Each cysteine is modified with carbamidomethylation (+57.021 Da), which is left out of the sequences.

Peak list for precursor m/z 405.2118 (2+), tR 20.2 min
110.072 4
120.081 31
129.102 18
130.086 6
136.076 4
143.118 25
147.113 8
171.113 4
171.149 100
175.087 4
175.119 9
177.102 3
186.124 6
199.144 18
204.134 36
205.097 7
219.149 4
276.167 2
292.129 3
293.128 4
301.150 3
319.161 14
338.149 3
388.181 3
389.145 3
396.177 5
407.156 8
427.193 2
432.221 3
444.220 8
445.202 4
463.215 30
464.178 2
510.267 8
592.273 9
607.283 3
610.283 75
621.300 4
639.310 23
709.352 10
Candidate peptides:
1. VVFGSDGK selected as M+1 (confidence 0.90)
2. AVESFTR (confidence 0.05)
Monoisotopic mass: 807.4127 Da
Matched intensity: 76%
Bonds covered: 6 of 7
Precursor neutral mass: 808.409 Da (M+1 peak)
Order taken from the database: G4-S5
Peak labels for the first candidate: y1 at 147.113, y2 at 204.134, y3 at 319.161, y5 at 463.215, y6 at 610.283, y7 at 709.352, b2 at 199.144, y1-H2O at 129.102, y1-NH3 at 130.086, y2-H2O at 186.124, y3-H2O at 301.150, y4-H2O at 388.181, y5-H2O at 445.202, y6-H2O at 592.273, a2 at 171.149, internal FG-CO at 177.102, internal FG at 205.097, internal FGS at 292.129, internal FGSD at 407.156, imm. F at 120.081

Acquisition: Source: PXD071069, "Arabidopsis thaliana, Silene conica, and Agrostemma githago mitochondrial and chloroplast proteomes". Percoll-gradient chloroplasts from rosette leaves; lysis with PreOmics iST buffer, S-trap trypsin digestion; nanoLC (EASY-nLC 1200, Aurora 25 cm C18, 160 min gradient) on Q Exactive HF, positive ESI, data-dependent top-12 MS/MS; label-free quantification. Sample conditions: organism: Arabidopsis thaliana; strain: Col-0; material: purified chloroplasts from rosette leaves; time: about 9 weeks after sowing; medium: potting mix, short day (10 h light); extract: PreOmics iST lysis, S-trap tryptic digest. Protein cleavage by trypsin. Setup: Q Exactive HF, HCD.